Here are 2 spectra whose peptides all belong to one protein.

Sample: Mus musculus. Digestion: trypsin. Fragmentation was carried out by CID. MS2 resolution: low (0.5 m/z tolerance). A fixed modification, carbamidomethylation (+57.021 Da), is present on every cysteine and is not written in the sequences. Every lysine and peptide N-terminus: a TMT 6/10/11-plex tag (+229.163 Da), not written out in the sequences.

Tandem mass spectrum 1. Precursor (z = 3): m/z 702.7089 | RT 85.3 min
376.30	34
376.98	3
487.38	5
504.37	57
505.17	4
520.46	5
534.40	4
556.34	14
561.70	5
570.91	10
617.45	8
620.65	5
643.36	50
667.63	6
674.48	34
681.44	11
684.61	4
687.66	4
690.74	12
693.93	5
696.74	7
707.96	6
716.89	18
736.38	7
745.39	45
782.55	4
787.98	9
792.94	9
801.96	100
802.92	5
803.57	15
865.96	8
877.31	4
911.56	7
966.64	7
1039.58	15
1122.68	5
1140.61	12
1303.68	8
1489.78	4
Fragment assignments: 376.30 (y1), 504.37 (y2), 617.45 (y3), 674.48 (y4), 803.57 (y5), 966.64 (y6), 534.40 (y7 2+), 556.34 (b3), 782.55 (b5), 911.56 (b6), 1039.58 (b8), 520.46 (b8 2+), 1140.61 (b9), 570.91 (b9 2+), 1303.68 (b10), 716.89 (b11 2+), 1489.78 (b12), 745.39 (b12 2+), 801.96 (b13 2+), 865.96 (b14 2+), 487.38 (y2-NH3), 1122.68 (b9-H2O), 643.36 (b10-H2O 2+), 707.96 (b11-H2O 2+), 736.38 (b12-H2O 2+), 792.94 (b13-H2O 2+), 696.74 (parent-H2O 3+), 505.17 (y2 13C)
Candidate sequences:
- TPQPEEGATYEGIQK | 99%

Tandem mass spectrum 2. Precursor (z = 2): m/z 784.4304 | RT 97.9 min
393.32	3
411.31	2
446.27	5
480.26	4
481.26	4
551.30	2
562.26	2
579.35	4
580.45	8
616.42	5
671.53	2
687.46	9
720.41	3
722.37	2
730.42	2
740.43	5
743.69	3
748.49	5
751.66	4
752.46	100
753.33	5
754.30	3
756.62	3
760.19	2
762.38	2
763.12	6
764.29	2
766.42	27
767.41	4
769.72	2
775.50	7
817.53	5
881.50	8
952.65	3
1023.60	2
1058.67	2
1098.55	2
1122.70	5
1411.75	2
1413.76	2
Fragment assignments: 580.45 (y3), 881.50 (y6), 952.65 (y7), 1023.60 (y8), 1122.70 (y9), 446.27 (b2), 616.42 (b4), 687.46 (b5), 766.42 (b6-H2O), 775.50 (parent-H2O 2+)
Candidate sequences:
- TDVAAPFGGM(+15.99)K | 99%

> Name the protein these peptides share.
Mitochondrial 10-formyltetrahydrofolate dehydrogenase (Aldh1l2, Q8K009).

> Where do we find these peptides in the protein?
TPQPEEGATYEGIQK (213-227), TDVAAPFGGMK (887-897).

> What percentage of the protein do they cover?
In residues: 26 of 923, or 3%.